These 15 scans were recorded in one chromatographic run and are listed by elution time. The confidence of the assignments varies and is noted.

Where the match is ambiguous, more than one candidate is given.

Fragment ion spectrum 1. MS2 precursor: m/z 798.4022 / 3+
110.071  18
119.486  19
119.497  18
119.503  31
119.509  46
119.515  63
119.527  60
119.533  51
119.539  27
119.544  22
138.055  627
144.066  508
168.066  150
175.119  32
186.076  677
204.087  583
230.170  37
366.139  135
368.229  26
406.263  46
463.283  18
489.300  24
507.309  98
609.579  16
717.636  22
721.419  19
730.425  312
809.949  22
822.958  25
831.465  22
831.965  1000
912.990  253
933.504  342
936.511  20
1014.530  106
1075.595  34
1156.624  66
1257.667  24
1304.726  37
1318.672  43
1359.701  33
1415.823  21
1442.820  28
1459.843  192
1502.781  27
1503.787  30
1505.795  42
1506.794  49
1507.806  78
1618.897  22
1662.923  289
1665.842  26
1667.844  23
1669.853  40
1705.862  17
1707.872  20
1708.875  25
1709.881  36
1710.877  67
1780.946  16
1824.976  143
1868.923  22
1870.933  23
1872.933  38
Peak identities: y1 +R (175.119) | b1 +(+304.21)-T (406.263) | b2 +T (507.309) | b8 (1075.595) | y3-17 (368.229) | y9-17 (936.511) | b2-18 (489.300) | oxonium HexNAc fragment (138.055) | oxonium HexNAc fragment (144.066) | oxonium HexNAc-2H2O (168.066) | oxonium HexNAc-H2O (186.076) | oxonium HexNAc (204.087) | oxonium HexHexNAc (366.139) | Y0(2+) (730.425) | Y1(2+) (831.965) | Y0 (1459.843) | Y1 (1662.923)
Peptide: (+304.21)-TTPPTTATPIR and O-linked sugar of composition HexNAc3Hex2 (+933.344 Da), position not fixed by the fragments
Confidence in the match: fairly confident, 90%

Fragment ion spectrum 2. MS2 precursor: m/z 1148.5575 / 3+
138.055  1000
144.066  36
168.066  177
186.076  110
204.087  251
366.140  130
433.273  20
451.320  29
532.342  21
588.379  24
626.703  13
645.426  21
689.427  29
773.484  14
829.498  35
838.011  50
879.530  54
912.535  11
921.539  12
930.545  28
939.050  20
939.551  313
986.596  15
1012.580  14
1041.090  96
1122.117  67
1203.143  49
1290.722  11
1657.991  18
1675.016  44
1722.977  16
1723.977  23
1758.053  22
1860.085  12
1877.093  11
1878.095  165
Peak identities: y1 +K(+304.21) (451.320) | y2 +H (588.379) | y3 +T (689.427) | b1 +(+304.21)-Q (433.273) | b2 +V (532.342) | b3 +I (645.426) | b4 +Q (773.484) | b6 +NV (986.596) | y6-18 (1012.580) | oxonium HexNAc fragment (138.055) | oxonium HexNAc fragment (144.066) | oxonium HexNAc-2H2O (168.066) | oxonium HexNAc-H2O (186.076) | oxonium HexNAc (204.087) | oxonium HexHexNAc (366.140) | Y1(3+) (626.703) | Y0(2+) (838.011) | Y1(2+) (939.551) | Y2(2+) (1041.090) | Y3(2+) (1122.117) | Y4(2+) (1203.143) | Y0 (1675.016) | Y1 (1878.095)
Peptide: (+304.21)-QVIQN(+1768.64)VTHK(+304.21)
Confidence in the match: fairly confident, 90%
PTMs: a TMTpro tag on the N-terminus, an N-glycan of composition HexNAc4Hex5Fuc1 on N5 and a TMTpro tag on K9
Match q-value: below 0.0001

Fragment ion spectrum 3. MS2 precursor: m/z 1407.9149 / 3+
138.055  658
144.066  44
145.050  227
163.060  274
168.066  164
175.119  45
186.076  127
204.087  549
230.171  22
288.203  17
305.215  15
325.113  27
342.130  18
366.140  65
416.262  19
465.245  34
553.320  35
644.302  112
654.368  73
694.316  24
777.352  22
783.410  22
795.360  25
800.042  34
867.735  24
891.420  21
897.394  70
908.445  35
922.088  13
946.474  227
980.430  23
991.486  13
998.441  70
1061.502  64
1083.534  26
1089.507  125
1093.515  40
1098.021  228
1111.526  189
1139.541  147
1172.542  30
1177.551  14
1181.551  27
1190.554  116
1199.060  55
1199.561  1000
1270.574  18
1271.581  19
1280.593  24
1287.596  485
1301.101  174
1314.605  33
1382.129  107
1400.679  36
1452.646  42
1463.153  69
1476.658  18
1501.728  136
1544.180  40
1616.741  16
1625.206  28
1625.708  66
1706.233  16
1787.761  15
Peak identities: y1 +R (175.119) | y2 +L (288.203) | y3 +Q (416.262) | y4 +H (553.320) | y5 +T (654.368) | y6 +E (783.410) | y7 +Y (946.474) | y8 +D (1061.502) | y9 +E (1190.554) | y10 +P (1287.596) | y10(2+) (644.302) | y11 +I (1400.679) | y12 +T (1501.728) | y13 +D (1616.741) | b1 +(+304.21)-C(+57.02) (465.245) | b3 +ND (694.316) | b4 +T (795.360) | b5 +I (908.445) | y9-18 (1172.542) | y10-17 (1270.574) | b4-18 (777.352) | b5-17 (891.420) | b11-17 (1625.708) | oxonium HexNAc fragment (138.055) | oxonium HexNAc fragment (144.066) | oxonium HexNAc-2H2O (168.066) | oxonium HexNAc-H2O (186.076) | oxonium HexNAc (204.087) | oxonium HexHexNAc (366.140) | Y1(3+) (800.042) | Y2(3+) (867.735) | Y0(2+) (1098.021) | Y1(2+) (1199.561) | Y2(2+) (1301.101) | Y3(2+) (1382.129) | Y4(2+) (1463.153) | Y5(2+) (1544.180) | int PED (342.130) | whole tag (305.215) | y10-17 isotope (1271.581)
Peptide: (+304.21)-C(+57.02)N(+2026.69)DTIPEDYETHQLR
Confidence in the match: fairly confident, 90%
PTMs: a TMTpro tag on the N-terminus, carbamidomethylation on C1 and an N-glycan of composition HexNAc2Hex10 on N2
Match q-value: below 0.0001

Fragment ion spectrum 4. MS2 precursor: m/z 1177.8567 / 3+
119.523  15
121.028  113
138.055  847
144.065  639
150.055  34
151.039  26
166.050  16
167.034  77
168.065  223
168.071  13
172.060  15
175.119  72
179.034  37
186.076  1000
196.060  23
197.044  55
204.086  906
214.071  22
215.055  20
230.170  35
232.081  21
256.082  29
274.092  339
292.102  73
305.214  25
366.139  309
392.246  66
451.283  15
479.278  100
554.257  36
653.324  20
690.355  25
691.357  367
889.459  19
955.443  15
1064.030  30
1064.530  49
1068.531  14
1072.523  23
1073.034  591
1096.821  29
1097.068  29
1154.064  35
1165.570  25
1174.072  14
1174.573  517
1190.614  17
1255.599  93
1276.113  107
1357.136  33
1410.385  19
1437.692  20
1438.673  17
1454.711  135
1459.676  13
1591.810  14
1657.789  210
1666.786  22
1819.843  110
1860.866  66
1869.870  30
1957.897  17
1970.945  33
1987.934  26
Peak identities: y1 +R (175.119) | y4 +SYE (554.257) | y5 +V (653.324) | y8 +SNT (955.443) | y9 +L (1068.531) | y13 (1454.711) | y15 +PD (1666.786) | b1 +(+304.21)-S (392.246) | b2 +S (479.278) | b4 +PD (691.357) | b6 +PT (889.459) | b9 +STL (1190.614) | b13 (1591.810) | b16 +SYE (1970.945) | y13-17 (1437.692) | a2 (451.283) | oxonium HexNAc fragment (138.055) | oxonium HexNAc fragment (144.065) | oxonium HexNAc-2H2O (168.065) | oxonium HexNAc-H2O (186.076) | oxonium HexNAc (204.086) | oxonium NeuAc-H2O (274.092) | oxonium NeuAc (292.102) | oxonium HexHexNAc (366.139) | Y0(2+) (1073.034) | Y1(2+) (1174.573) | whole tag (305.214)
Peptide: (+304.21)-SSPDPTSTLSNTVSYER with O-linked sugar of composition HexNAc3Hex3NeuAc1 (+1386.492 Da); the site is not settled
Confidence in the match: fairly confident, 90%

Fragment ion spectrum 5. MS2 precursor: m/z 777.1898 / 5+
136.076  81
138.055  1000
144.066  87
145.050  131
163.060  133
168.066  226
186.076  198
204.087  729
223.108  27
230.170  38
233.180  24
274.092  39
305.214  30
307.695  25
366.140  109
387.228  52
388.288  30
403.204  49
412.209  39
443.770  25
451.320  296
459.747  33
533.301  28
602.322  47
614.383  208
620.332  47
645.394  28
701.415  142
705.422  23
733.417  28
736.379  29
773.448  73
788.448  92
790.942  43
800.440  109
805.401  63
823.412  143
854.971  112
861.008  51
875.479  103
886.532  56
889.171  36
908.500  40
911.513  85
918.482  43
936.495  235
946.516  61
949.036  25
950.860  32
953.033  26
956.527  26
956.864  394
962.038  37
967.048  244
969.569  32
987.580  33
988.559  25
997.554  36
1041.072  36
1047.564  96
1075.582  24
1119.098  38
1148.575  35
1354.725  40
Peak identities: y1 +K(+304.21) (451.320) | y2 +Y (614.383) | y2(2+) (307.695) | y3 +S (701.415) | y4 +S (788.448) | y5 +S (875.479) | y6 +A (946.516) | y7 +T (1047.564) | y10(2+) +K(+304.21)QI (861.008) | y12(2+) +PD (967.048) | b2 +(+304.21)-NN (533.301) | b3 +S (620.332) | b4 +I (733.417) | b3-18 (602.322) | a4 (705.422) | oxonium HexNAc fragment (138.055) | oxonium HexNAc fragment (144.066) | oxonium HexNAc-2H2O (168.066) | oxonium HexNAc-H2O (186.076) | oxonium HexNAc (204.087) | oxonium HexHexNAc (366.140) | Y0(3+) (889.171) | Y1(3+) (956.864) | int PDK(+304.21) (645.394) | int PDK(+304.21)Q (773.448) | int PDK(+304.21)QI (886.532) | int PDK(+304.21)QIT (987.580) | Imm-Y (136.076) | whole tag (305.214)
Peptide: (+304.21)-N(+1216.42)NSIPDK(+304.21)QITASSSYK(+304.21)
Confidence in the match: fairly confident, 90%
PTMs: a TMTpro tag on the N-terminus, an N-glycan of composition HexNAc2Hex5 on N1, a TMTpro tag on K7 and a TMTpro tag on K16
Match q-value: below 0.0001

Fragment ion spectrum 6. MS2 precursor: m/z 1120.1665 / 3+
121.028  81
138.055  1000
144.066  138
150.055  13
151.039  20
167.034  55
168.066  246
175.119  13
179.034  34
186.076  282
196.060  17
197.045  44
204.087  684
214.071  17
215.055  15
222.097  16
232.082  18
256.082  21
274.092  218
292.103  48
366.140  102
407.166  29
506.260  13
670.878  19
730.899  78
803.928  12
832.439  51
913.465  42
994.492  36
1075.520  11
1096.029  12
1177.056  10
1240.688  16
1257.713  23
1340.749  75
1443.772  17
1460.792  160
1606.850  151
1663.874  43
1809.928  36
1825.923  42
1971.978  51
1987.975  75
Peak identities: none made
Peptide: no confident match

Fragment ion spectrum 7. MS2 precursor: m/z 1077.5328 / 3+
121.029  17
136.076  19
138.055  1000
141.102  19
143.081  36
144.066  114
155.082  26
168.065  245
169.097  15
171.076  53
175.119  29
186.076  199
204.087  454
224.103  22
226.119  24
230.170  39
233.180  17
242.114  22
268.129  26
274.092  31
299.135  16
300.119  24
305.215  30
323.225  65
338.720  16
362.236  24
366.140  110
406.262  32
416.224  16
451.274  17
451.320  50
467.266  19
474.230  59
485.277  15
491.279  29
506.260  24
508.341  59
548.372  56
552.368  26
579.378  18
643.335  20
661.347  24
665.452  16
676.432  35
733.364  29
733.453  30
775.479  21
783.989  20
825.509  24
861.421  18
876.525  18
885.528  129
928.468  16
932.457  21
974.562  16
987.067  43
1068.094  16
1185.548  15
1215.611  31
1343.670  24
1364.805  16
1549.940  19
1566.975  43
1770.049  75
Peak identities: y1 +K(+304.21) (451.320) | y2 +T (552.368) | y3 +I (665.452) | b1 +(+304.21)-T (406.262) | oxonium HexNAc fragment (138.055) | oxonium HexNAc fragment (144.066) | oxonium HexNAc-2H2O (168.065) | oxonium HexNAc-H2O (186.076) | oxonium HexNAc (204.087) | oxonium HexHexNAc (366.140) | Y0(2+) (783.989) | Y1(2+) (885.528) | Y2(2+) (987.067) | Y3(2+) (1068.094) | Y0 (1566.975) | Y1 (1770.049) | whole tag (305.215)
Peptide: (+304.21)-TPLTAN(+1663.61)ITK(+304.21)
Confidence in the match: fairly confident, 90%
PTMs: a TMTpro tag on the N-terminus, an N-glycan of composition HexNAc5Hex4 on N6 and a TMTpro tag on K9
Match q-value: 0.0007

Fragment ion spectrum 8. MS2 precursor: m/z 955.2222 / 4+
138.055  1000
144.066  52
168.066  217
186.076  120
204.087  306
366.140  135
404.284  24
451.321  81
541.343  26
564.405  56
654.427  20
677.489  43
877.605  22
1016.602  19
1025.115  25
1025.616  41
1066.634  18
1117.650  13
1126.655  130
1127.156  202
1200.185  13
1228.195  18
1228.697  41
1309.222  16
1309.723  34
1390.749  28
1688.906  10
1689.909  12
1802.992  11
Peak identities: y1 +K(+304.21) (451.321) | y2 +L (564.405) | y3 +L (677.489) | y5 +SI (877.605) | b1 +(+304.21)-V (404.284) | b2 +H (541.343) | b3 +I (654.427) | oxonium HexNAc fragment (138.055) | oxonium HexNAc fragment (144.066) | oxonium HexNAc-2H2O (168.066) | oxonium HexNAc-H2O (186.076) | oxonium HexNAc (204.087) | oxonium HexHexNAc (366.140) | Y0(2+) (1025.115) | Y1(2+) (1126.655) | Y2(2+) (1228.195) | Y3(2+) (1309.222) | Y0(2+) isotope (1025.616) | Y1(2+) isotope (1127.156) | Y2(2+) isotope (1228.697) | Y3(2+) isotope (1309.723)
Peptide: (+304.21)-VHINTTSDSILLK(+304.21) with an N-glycan of about 1769 Da, composition not settled
Confidence in the match: fairly confident, 90%

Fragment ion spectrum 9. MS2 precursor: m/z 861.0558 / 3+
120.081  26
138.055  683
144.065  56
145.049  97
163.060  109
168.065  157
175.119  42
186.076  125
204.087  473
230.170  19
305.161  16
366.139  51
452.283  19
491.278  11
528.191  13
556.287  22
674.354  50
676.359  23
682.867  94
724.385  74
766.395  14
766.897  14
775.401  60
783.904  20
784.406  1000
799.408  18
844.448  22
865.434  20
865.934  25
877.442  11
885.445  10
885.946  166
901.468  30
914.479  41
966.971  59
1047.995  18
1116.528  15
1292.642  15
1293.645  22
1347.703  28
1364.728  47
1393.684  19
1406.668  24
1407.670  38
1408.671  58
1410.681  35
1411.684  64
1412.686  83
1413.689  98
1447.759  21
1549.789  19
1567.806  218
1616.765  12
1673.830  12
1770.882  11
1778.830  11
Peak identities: y1 +R (175.119) | y4 +SFF (556.287) | y7 +GSV (799.408) | b1 +(+304.21)-F (452.283) | y2-17 (305.161) | y6-18 (724.385) | oxonium HexNAc fragment (138.055) | oxonium HexNAc fragment (144.065) | oxonium HexNAc-2H2O (168.065) | oxonium HexNAc-H2O (186.076) | oxonium HexNAc (204.087) | oxonium HexHexNAc (366.139) | oxonium Hex2HexNAc (528.191) | Y0(2+) (682.867) | Y1(2+) (784.406) | Y2(2+) (885.946) | Y3(2+) (966.971) | Y4(2+) (1047.995) | Y0 (1364.728) | Y1 (1567.806) | Y2 (1770.882) | Imm-F (120.081)
Peptide: (+304.21)-FN(+1216.42)GSVSFFR
Confidence in the match: fairly confident, 90%
PTMs: a TMTpro tag on the N-terminus and an N-glycan of composition HexNAc2Hex5 on N2
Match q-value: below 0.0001

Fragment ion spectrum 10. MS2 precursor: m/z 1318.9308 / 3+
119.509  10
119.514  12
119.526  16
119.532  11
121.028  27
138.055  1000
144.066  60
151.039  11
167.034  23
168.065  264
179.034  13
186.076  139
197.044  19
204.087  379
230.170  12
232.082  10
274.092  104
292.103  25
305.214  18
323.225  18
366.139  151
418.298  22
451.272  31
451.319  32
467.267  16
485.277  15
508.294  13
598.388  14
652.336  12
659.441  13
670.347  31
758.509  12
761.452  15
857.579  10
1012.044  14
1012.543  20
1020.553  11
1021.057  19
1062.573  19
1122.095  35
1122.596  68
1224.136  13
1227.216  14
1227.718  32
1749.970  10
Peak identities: y1 +K(+304.21) (451.319) | y2 +F (598.388) | y3 +Y (761.452) | b1 +(+304.21)-L (418.298) | y6-18 (1062.573) | oxonium HexNAc fragment (138.055) | oxonium HexNAc fragment (144.066) | oxonium HexNAc-2H2O (168.065) | oxonium HexNAc-H2O (186.076) | oxonium HexNAc (204.087) | oxonium NeuAc-H2O (274.092) | oxonium NeuAc (292.103) | oxonium HexHexNAc (366.139) | Y0(2+) (1020.553) | Y1(2+) (1122.095) | whole tag (305.214) | Y0(2+) isotope (1021.057) | Y1(2+) isotope (1122.596)
Peptide: (+304.21)-LNAENN(+1913.68)ATFYFK(+304.21) at M+1
Confidence in the match: fairly confident, 90%
PTMs: a TMTpro tag on the N-terminus, an N-glycan of composition HexNAc4Hex5NeuAc1 on N6 and a TMTpro tag on K12
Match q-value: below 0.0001

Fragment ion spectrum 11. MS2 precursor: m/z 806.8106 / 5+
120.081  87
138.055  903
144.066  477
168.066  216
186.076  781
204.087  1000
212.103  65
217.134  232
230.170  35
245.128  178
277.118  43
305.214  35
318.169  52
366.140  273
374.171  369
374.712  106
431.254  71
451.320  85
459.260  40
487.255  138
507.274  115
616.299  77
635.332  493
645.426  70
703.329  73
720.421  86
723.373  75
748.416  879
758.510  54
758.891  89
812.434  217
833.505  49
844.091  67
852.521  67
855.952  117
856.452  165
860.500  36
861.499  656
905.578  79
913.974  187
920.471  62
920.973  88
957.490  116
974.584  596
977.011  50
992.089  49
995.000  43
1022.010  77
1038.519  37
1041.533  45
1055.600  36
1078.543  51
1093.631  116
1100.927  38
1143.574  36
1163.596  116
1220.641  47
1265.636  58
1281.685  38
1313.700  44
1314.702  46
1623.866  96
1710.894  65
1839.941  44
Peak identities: none made
Peptide: no peptide assigned

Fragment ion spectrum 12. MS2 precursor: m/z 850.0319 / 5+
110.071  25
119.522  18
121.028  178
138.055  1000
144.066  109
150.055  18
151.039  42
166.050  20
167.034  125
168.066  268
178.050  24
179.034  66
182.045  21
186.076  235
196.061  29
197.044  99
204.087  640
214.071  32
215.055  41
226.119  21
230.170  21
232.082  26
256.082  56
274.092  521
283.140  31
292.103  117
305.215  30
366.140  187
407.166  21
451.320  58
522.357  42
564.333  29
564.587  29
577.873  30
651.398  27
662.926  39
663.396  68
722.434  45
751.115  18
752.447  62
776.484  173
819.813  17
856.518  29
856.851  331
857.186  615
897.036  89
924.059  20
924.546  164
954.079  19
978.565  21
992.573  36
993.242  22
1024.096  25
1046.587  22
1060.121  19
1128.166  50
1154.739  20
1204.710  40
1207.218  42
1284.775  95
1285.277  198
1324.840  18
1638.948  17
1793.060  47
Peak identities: y1 +K(+304.21) (451.320) | y2 +A (522.357) | y3 +E (651.398) | y4 +A (722.434) | y5 +K(+304.21) (1154.739) | y5(2+) (577.873) | y7 +GI (1324.840) | y7(2+) (662.926) | y11 (1793.060) | y11(2+) (897.036) | b3 +(+304.21)-SAT (564.333) | b4 +V (663.396) | b5 +I (776.484) | b12(2+) (924.059) | b14(2+) +AE (1024.096) | oxonium HexNAc fragment (138.055) | oxonium HexNAc fragment (144.066) | oxonium HexNAc-2H2O (168.066) | oxonium HexNAc-H2O (186.076) | oxonium HexNAc (204.087) | oxonium NeuAc-H2O (274.092) | oxonium NeuAc (292.103) | oxonium HexHexNAc (366.140) | Y0(3+) (856.851) | Y1(3+) (924.546) | Y0(2+) (1284.775) | whole tag (305.215) | Y0(3+) isotope (857.186) | Y0(2+) isotope (1285.277)
Peptide: (+304.21)-SATVIPEIEGIK(+304.21)AEAK(+304.21) and O-linked sugar of composition HexNAc3Hex3NeuAc2 (+1677.587 Da), position not fixed by the fragments
Confidence in the match: fairly confident, 90%

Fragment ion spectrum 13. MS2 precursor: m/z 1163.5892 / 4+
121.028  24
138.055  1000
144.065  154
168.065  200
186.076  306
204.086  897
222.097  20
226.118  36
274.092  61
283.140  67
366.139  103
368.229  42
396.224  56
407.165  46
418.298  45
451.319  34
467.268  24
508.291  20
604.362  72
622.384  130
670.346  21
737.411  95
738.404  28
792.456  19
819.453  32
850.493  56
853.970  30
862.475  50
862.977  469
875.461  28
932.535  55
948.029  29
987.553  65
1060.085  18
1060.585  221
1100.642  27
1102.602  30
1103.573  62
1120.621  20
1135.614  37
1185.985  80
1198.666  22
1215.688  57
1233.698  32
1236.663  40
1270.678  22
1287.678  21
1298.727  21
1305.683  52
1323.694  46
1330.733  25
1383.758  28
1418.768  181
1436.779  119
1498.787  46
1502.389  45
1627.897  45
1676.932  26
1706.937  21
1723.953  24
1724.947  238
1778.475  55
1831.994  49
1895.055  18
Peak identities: y1 +K(+304.21) (451.319) | y3 +GN (622.384) | y4 +D (737.411) | y5 +L (850.493) | y6 +H (987.553) | y7 +L (1100.642) | y12 (1627.897) | y13 +P (1724.947) | y13(2+) (862.977) | y15 +GL (1895.055) | y15(2+) (948.029) | y17(2+) +PQ (1060.585) | b1 +(+304.21)-I (418.298) | b3 +AD (604.362) | b5 +TN (819.453) | b6 +I (932.535) | b8 +TS (1120.621) | b9 +I (1233.698) | y13-18 (1706.937) | y13-18(2+) (853.970) | b8-18 (1102.602) | b9-18 (1215.688) | oxonium HexNAc fragment (138.055) | oxonium HexNAc fragment (144.065) | oxonium HexNAc-2H2O (168.065) | oxonium HexNAc-H2O (186.076) | oxonium HexNAc (204.086) | oxonium HexHexNAc (366.139) | Y1(3+) (1185.985) | Y0(2+) (1676.932) | Y1(2+) (1778.475) | int PQ (226.118) | int PQG (283.140) | int IPQG (396.224)
Peptide: (+304.21)-IADTNITSIPQGLPPSLTELHLDGNK(+304.21) plus an N-glycan near 1298 Da; its composition is open
Confidence in the match: fairly confident, 90%

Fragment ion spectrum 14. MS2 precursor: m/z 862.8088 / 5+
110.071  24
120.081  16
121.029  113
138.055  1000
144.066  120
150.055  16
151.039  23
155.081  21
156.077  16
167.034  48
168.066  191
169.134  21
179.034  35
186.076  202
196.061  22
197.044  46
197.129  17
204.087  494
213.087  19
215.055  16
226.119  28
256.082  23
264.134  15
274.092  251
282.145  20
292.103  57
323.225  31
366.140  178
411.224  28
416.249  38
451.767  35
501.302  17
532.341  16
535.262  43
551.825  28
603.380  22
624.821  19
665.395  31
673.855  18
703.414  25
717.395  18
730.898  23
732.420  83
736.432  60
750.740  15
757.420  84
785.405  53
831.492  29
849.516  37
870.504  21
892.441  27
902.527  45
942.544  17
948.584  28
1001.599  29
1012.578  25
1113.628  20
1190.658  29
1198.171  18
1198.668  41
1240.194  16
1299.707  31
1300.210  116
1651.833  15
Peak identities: y7 (757.420) | y8 +L (870.504) | y10 +AA (1012.578) | y11 +T (1113.628) | b4 (665.395) | b5 +A (736.432) | b6 +I (849.516) | b7 +V (948.584) | oxonium HexNAc fragment (138.055) | oxonium HexNAc fragment (144.066) | oxonium HexNAc-2H2O (168.066) | oxonium HexNAc-H2O (186.076) | oxonium HexNAc (204.087) | oxonium NeuAc-H2O (274.092) | oxonium NeuAc (292.103) | oxonium HexHexNAc (366.140) | Y0(2+) (1198.171) | Y1(2+) (1299.707) | Imm-F (120.081) | Y0(2+) isotope (1198.668) | Y1(2+) isotope (1300.210)
Peptide: (+304.21)-GFGVAIVGN(+1913.68)YTAALPTEAALR at M+1
Confidence in the match: fairly confident, 90%
PTMs: a TMTpro tag on the N-terminus and an N-glycan of composition HexNAc4Hex5NeuAc1 on N9
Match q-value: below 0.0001

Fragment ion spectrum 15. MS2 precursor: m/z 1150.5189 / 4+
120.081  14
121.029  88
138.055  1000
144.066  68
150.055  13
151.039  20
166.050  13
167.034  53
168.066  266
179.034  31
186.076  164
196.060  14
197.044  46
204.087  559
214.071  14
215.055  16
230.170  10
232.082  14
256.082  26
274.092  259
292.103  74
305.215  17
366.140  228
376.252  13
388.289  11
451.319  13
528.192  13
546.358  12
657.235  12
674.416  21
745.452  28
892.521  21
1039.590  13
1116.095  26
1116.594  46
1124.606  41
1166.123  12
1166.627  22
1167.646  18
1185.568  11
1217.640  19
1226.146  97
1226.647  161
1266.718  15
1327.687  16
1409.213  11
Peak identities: y1 +K(+304.21) (451.319) | b1 +(+304.21)-A (376.252) | b3 +GL (546.358) | b4 +Q (674.416) | b5 +A (745.452) | b6 +F (892.521) | b7 +F (1039.590) | b8 +Q (1167.646) | b9 +V (1266.718) | oxonium HexNAc fragment (138.055) | oxonium HexNAc fragment (144.066) | oxonium HexNAc-2H2O (168.066) | oxonium HexNAc-H2O (186.076) | oxonium HexNAc (204.087) | oxonium NeuAc-H2O (274.092) | oxonium NeuAc (292.103) | oxonium HexHexNAc (366.140) | oxonium Hex2HexNAc (528.192) | oxonium HexHexNAcNeuAc (657.235) | Y0(2+) (1124.606) | Y1(2+) (1226.146) | Y2(2+) (1327.687) | Imm-F (120.081) | whole tag (305.215) | Y1(2+) isotope (1226.647)
Peptide: (+304.21)-AGLQAFFQVQEC(+57.02)NK(+304.21) carrying about 2351 Da of N-glycan of unsettled composition
Confidence in the match: fairly confident, 90%

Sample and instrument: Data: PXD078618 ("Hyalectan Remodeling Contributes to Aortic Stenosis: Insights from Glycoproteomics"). Material from Homo sapiens was analysed. The digestion used trypsin. How were the spectra acquired? On Orbitrap Ascend, using HCD.